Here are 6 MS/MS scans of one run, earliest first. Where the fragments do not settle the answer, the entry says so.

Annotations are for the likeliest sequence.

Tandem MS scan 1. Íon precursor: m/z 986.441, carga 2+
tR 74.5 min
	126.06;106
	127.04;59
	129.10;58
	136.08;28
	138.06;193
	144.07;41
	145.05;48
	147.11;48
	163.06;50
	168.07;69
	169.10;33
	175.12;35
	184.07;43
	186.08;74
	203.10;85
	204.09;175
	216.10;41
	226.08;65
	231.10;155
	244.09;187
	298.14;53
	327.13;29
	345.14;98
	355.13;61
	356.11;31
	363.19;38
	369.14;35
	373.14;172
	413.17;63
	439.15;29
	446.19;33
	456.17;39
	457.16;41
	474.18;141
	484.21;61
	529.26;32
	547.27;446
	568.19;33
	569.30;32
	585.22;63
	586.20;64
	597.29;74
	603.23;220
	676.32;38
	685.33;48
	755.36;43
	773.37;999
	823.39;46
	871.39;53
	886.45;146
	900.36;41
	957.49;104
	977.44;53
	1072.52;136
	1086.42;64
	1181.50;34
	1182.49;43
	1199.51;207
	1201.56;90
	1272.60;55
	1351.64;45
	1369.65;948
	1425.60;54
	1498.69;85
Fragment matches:
147.11 → y(1) +K
363.19 → y(3) +SE
547.27 → y(5) +PS
676.32 → y(6) +E
773.37 → y(7) +P
886.45 → y(8) +L
957.49 → y(9) +A
1072.52 → y(10) +D
1201.56 → y(11) +E
1272.60 → y(12) +A
1369.65 → y(13) +P
685.33 → y(13)^2
1498.69 → y(14) +E
871.39 → y(16)^2 +NE
231.10 → b(2) +TE
345.14 → b(3) +N
474.18 → b(4) +E
603.23 → b(5) +E
900.36 → b(8) +PAE
1086.42 → b(10) +DA
1199.51 → b(11) +L
1425.60 → b(13) +PE
129.10 → y(1)-H2O
529.26 → y(5)-H2O
755.36 → y(7)-H2O
1351.64 → y(13)-H2O
327.13 → b(3)-H2O
456.17 → b(4)-H2O
457.16 → b(4)-NH3
585.22 → b(5)-H2O
586.20 → b(5)-NH3
1181.50 → b(11)-H2O
1182.49 → b(11)-NH3
203.10 → a(2)
446.19 → a(4)
977.44 → p-H2O^2
169.10 → internal PA
216.10 → internal EN-CO
226.08 → internal EN-H2O
244.09 → internal EN
298.14 → internal EPA
355.13 → internal ENE-H2O
373.14 → internal ENE
413.17 → internal PAED
484.21 → internal PAEDA
597.29 → internal PAEDAL
Sequence: TENEEPAEDALPEPSSEK, confident, 99%
Calculated monoisotopic mass: 1970.8593 Da

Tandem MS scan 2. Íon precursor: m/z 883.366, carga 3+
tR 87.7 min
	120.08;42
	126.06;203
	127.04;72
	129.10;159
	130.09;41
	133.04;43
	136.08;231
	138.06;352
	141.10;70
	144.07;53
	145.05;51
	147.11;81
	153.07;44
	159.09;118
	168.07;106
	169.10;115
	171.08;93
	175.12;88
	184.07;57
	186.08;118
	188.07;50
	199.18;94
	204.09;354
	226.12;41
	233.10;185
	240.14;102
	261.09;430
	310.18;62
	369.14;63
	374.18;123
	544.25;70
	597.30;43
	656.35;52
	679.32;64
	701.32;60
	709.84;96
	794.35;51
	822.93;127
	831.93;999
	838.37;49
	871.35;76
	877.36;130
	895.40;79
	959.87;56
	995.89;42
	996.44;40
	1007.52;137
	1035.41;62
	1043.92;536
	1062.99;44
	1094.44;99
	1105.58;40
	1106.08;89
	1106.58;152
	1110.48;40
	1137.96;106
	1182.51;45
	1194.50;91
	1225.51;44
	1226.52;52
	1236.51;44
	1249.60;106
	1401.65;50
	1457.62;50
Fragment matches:
701.32 → y(6)
838.37 → y(7) +H
1182.51 → y(10) +SQE
1457.62 → y(13) +SST
959.87 → y(17)^2
1043.92 → y(19)^2 +PA
1094.44 → y(20)^2 +T
1137.96 → y(21)^2 +S
1194.50 → y(22)^2 +L
261.09 → b(2) +ME
374.18 → b(3) +L
1035.41 → y(19)-NH3^2
544.25 → b(5)-H2O
233.10 → a(2)
877.36 → p-H2O^3
240.14 → internal PAA
133.04 → imm. C(cam)
Sequence: MELSTPAAC[+57.0215]DDSSTSQEHTSHDEL, fairly confident, 90%
Calculated monoisotopic mass: 2647.0650 Da

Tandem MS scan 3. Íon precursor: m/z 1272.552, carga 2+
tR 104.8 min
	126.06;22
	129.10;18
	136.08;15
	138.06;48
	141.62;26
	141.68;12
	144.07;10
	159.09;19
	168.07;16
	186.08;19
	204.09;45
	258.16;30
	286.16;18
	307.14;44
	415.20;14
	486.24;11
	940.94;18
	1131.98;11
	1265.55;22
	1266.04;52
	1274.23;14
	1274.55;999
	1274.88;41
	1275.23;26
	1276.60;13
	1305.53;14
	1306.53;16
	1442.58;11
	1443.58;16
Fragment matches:
307.14 → y(2) +C[+57.0215]K
286.16 → b(2) +WV
415.20 → b(3) +E
486.24 → b(4) +A
129.10 → y(1)-H2O
258.16 → a(2)
136.08 → imm. Y
159.09 → imm. W
Sequence: WVEALNNNYHSQC[+57.0215]FNC[+57.0215]TVC[+57.0215]K, tentative, 60%

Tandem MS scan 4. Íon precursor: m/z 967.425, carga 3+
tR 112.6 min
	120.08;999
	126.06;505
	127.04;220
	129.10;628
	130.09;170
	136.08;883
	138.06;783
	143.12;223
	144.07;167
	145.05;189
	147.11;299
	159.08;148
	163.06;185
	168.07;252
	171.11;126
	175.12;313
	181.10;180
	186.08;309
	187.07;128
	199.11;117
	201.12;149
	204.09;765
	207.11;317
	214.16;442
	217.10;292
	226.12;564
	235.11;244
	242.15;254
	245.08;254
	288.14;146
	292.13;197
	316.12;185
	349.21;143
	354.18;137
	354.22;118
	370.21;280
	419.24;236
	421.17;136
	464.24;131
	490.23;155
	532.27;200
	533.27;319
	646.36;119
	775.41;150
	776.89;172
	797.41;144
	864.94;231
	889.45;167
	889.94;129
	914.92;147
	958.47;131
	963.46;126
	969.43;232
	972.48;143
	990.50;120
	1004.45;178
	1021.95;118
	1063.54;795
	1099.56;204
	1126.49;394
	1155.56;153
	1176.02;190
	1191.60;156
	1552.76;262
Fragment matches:
147.11 → y(1) +K
349.21 → y(3) +TT
464.24 → y(4) +D
797.41 → y(7) +GYI
1155.56 → y(10) +DDK
1004.45 → y(17)^2
1126.49 → y(19)^2 +DE
1176.02 → y(20)^2 +V
235.11 → b(2) +FS
421.17 → b(4) +AD
129.10 → y(1)-H2O
130.09 → y(1)-NH3
217.10 → b(2)-H2O
288.14 → b(3)-H2O
207.11 → a(2)
316.12 → internal ADE
120.08 → imm. F
136.08 → imm. Y
Sequence: FSADEVDEAYDQM[+15.9949]DIDDKGYIDTTK, fairly confident, 90%
Calculated monoisotopic mass: 2899.2229 Da

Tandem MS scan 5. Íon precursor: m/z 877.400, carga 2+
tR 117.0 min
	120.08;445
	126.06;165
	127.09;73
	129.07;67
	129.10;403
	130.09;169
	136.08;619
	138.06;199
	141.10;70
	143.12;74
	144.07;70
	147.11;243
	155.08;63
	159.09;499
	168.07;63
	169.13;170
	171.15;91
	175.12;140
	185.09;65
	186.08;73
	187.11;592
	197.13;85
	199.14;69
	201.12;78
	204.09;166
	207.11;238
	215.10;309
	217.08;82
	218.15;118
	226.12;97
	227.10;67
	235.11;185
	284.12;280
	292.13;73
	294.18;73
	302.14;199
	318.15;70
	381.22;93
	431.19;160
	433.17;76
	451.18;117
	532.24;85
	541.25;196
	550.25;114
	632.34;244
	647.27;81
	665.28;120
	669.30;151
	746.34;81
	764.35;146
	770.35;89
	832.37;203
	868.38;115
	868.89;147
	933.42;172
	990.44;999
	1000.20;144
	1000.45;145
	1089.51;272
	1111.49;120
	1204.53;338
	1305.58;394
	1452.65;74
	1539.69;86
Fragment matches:
147.11 → y(1) +K
218.15 → y(2) +A
381.22 → y(3) +Y
541.25 → y(4) +C[+57.0215]
669.30 → y(5) +Q
832.37 → y(6) +Y
933.42 → y(7) +T
990.44 → y(8) +G
1089.51 → y(9) +V
1204.53 → y(10) +D
1305.58 → y(11) +T
1452.65 → y(12) +F
1539.69 → y(13) +S
770.35 → y(13)^2
215.10 → b(2) +DV
302.14 → b(3) +S
550.25 → b(5) +FT
665.28 → b(6) +D
764.35 → b(7) +V
129.10 → y(1)-H2O
130.09 → y(1)-NH3
201.12 → y(2)-NH3
284.12 → b(3)-H2O
431.19 → b(4)-H2O
532.24 → b(5)-H2O
647.27 → b(6)-H2O
746.34 → b(7)-H2O
187.11 → a(2)
868.38 → p-H2O^2
868.89 → p-NH3^2
207.11 → internal SF-CO
217.08 → internal TD
235.11 → internal SF
292.13 → internal YQ
451.18 → internal SFTD
120.08 → imm. F
136.08 → imm. Y
Sequence: DVSFTDVGTYQC[+57.0215]YAK, confident, 99%
Calculated monoisotopic mass: 1752.7665 Da

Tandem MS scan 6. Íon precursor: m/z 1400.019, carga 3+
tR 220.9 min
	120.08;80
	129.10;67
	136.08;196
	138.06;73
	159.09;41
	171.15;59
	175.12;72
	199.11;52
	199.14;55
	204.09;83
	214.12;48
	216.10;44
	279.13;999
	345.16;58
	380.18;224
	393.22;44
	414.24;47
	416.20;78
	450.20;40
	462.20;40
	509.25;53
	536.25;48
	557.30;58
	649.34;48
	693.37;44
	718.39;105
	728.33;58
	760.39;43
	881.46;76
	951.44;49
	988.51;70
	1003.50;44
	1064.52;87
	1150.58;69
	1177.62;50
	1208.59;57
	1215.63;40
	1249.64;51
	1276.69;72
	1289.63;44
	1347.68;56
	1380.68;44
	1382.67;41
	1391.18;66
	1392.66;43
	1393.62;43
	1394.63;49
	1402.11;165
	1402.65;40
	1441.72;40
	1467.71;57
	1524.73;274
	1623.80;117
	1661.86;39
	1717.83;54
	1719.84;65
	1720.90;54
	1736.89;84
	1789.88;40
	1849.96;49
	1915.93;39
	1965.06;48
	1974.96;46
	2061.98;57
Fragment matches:
557.30 → y(5)
1441.72 → y(12)
1965.06 → y(17)
129.10 → y(1)-H2O
1849.96 → y(16)-H2O
120.08 → imm. F
136.08 → imm. Y
159.09 → imm. W
Sequence: VESGAFSYDSWNWFVAAC[+57.0215]GVPSLLLGFWLFSFPESPK, doubtful, 35%; else VTSSSLVEWMRAAAAC[+57.0215]AGC[+57.0215]ESGASHAHALGRALGGDAALDGR as its M+1 isotope, doubtful, 25%

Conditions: This one is from Bombyx mori. Protein digestion was performed with trypsin. Acquisition details: instrument Q Exactive HF, fragmentation HCD.